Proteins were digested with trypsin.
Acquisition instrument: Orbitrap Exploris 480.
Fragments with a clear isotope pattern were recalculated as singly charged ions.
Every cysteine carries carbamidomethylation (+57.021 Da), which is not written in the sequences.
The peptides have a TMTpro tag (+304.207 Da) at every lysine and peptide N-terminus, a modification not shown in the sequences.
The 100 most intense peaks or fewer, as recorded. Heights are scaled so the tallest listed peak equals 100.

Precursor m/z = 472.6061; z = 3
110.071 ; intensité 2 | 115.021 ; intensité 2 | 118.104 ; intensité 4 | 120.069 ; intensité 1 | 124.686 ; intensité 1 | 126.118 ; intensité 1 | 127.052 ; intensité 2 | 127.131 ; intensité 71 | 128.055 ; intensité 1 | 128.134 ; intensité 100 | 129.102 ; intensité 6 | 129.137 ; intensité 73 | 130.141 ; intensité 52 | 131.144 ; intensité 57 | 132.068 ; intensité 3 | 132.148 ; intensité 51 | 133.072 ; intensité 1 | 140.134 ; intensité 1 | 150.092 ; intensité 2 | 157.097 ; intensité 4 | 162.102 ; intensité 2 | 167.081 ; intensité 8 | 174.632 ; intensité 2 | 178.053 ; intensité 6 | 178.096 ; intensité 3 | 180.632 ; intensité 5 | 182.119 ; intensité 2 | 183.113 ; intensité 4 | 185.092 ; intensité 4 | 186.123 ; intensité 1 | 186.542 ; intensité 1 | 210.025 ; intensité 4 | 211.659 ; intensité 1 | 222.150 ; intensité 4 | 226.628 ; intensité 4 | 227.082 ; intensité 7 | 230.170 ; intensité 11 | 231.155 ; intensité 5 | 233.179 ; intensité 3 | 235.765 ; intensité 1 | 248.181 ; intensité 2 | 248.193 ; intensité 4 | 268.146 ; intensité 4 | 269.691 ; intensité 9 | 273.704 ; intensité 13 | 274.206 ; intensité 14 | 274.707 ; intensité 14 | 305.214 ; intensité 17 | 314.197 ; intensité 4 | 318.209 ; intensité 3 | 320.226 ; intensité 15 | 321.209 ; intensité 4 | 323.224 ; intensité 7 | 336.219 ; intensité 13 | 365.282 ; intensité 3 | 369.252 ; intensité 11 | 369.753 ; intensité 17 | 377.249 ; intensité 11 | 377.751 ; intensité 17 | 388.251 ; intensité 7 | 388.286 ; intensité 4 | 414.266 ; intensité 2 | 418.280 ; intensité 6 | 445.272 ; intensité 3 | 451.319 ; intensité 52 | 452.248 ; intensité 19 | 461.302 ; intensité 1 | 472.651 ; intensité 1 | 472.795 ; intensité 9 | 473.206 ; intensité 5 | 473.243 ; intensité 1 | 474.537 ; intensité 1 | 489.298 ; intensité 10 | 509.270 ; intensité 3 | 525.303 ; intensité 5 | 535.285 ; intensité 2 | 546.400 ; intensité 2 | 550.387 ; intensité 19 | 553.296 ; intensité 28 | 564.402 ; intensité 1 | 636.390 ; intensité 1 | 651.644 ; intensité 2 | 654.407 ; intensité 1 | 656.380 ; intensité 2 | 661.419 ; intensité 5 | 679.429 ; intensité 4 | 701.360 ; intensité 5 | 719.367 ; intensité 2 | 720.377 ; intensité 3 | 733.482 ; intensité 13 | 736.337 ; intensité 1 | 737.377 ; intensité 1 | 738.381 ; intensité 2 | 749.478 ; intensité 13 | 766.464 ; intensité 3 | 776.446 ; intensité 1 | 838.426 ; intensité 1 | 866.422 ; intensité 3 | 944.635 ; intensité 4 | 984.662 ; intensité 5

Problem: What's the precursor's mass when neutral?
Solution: That works out to 1414.796 Da: (m/z − 1.00728) × 3.

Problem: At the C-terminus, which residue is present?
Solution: K, that is, lysine.

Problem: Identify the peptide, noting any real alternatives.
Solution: M[Oxidation]TPSEVK
Assignment confidence: 0.99

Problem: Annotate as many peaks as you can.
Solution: 126.118 tag reporter | 127.131 tag reporter | 128.134 tag reporter | 129.137 tag reporter | 130.141 tag reporter | 131.144 tag reporter | 132.148 tag reporter | 305.214 cleaved tag | 451.319 y1 | 452.248 b1 | 489.298 b2-CH4SO | 525.303 a2 | 535.285 b2-H2O | 550.387 y2 | 553.296 b2 | 661.419 y3-H2O | 679.429 y3 | 719.367 b4-H2O | 737.377 b4 | 766.464 y4 | 838.426 a5 | 866.422 b5

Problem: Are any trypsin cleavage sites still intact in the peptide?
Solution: There are none.

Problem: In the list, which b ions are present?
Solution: b1, b2, b4 and b5.

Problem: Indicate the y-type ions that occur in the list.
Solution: y1, y2, y3 and y4.